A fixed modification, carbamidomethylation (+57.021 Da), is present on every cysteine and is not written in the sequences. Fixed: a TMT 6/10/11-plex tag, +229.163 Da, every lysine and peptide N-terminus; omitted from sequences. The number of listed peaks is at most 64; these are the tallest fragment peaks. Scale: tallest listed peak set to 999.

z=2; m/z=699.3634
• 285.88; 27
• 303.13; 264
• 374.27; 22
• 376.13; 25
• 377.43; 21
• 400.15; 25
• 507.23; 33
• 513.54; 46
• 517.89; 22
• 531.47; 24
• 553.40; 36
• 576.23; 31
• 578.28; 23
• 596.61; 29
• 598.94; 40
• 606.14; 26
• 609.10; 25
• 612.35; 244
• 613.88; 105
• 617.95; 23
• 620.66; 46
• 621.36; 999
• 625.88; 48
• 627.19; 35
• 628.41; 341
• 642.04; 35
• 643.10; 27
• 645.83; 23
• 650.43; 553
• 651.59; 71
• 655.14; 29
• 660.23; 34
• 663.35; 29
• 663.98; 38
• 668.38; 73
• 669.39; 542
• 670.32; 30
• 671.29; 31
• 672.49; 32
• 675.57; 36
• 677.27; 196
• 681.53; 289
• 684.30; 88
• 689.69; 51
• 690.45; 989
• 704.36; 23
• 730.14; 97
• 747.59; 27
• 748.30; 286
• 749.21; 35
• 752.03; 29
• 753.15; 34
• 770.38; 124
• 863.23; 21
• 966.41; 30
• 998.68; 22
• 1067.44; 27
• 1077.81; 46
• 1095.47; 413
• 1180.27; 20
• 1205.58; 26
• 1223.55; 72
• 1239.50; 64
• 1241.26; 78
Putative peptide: GIIDSTAGEQR + a sodium ion in place of a proton (+21.982 Da) (site open)
Conf.: high, 90%
Source protein: Plasma membrane calcium-transporting ATPase 4 (Atp2b4, Q6Q477)
Position in protein: 768-778
Fragment matches:
- 303.13: y2
- 400.15: b2
- 650.43: b4
- 651.59: b4 iso1
- 690.45: prec-H2O++
- 748.30: y7
- 749.21: y7 iso1
- 966.41: b8
- 1095.47: b9
- 1205.58: b10-H2O
- 1223.55: b10

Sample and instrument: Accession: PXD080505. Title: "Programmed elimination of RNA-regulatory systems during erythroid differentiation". Species in the dataset: Homo sapiens and Mus musculus. Sample conditions: material: sorted blood reticulocytes; method: TMT multiplexed, SPS-MS3 with FAIMS; fraction: BPRP fraction 12. The proteins underwent trypsin digestion. The spectra were recorded with CID fragmentation. MS2 resolution: low (0.5 m/z tolerance).